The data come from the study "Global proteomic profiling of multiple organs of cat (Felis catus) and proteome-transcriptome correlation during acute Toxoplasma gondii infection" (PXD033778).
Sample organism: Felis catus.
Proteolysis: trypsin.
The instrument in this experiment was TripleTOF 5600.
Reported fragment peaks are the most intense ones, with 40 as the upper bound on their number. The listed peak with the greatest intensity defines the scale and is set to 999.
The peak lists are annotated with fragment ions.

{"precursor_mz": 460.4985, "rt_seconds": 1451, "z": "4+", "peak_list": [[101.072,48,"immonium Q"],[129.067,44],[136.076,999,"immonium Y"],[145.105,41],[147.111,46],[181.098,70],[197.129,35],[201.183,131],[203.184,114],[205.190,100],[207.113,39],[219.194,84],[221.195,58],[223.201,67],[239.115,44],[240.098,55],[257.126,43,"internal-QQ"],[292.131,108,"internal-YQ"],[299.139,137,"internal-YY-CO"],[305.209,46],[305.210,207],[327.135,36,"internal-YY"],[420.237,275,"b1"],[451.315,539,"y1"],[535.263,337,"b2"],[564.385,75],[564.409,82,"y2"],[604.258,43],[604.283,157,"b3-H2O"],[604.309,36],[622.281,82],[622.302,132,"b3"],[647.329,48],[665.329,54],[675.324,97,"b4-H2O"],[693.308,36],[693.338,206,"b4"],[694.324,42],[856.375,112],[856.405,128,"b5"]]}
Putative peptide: [+304.2054]-DDSAYYQQIK[+304.2054]
Match confidence: 99%
Mods: an iTRAQ 8-plex tag on the N-terminus and an iTRAQ 8-plex tag on K10
Chemical formula: C68[13C]14H127N19[15N]2O26
Precursor mass error: -1.2 ppm
Intensity explained: 66%
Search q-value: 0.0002
Species: Felis catus
Neutral mass: 1837.965 Da